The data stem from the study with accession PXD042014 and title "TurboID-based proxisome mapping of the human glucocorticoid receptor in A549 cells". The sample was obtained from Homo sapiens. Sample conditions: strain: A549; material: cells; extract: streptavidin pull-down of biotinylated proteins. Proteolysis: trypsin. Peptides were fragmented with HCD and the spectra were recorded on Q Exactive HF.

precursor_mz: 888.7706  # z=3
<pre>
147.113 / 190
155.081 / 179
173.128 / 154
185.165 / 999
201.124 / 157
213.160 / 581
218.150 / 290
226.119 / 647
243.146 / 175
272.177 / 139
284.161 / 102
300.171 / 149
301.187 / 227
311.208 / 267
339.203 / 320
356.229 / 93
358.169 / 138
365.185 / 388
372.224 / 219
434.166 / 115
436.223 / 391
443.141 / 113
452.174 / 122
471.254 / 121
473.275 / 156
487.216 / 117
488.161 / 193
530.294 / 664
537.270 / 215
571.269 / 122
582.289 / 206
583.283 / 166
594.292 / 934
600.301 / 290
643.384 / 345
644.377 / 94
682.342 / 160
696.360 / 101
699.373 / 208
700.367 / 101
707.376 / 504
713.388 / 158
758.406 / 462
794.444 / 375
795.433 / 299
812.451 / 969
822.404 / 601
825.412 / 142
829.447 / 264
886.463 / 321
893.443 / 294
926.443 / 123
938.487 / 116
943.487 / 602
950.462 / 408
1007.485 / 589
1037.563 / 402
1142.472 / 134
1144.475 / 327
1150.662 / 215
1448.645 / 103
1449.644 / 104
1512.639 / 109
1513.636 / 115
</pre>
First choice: VLEDNKLPGAICSLTCGGADIGTAM[Oxidation]AK [almost certain]
Monoisotopic mass: 2663.2969 Da
Matched intensity: 74%
Backbone bonds with an ion: 16 of 26
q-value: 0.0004
From protein: Alpha-aminoadipic semialdehyde dehydrogenase (ALDH7A1, P49419)
Position in protein: 237-263
Organism: Homo sapiens
Measured neutral mass: 2663.290 Da
Order not shown by the fragments: V1-L2, E3-N5, P8-A10, I11-C16
Assignments:
a2 185.165
b7 812.451
y6 594.292
y6-CH4SO 530.294
int PGA 226.119
y11-CH4SO 943.487
y8 822.404
y11 1007.485
b2 213.160
y7 707.376
y8-CH4SO 758.406
y10 950.462
b10 1037.563
y4 436.223
y3 365.185
b7-H2O 794.444
y10-CH4SO 886.463
int LPGA 339.203
y9 893.443
y2 218.150
y9-CH4SO 829.447
y3-CH4SO 301.187
y4-CH4SO 372.224
y5 537.270
b6 699.373
y1 147.113
int PG 155.081
int NK 243.146
b6-NH3 682.342
y2-NH3 201.124
y5-CH4SO 473.275
b5 571.269
int DNKL 471.254
int EDNK 487.216
int NKL 356.229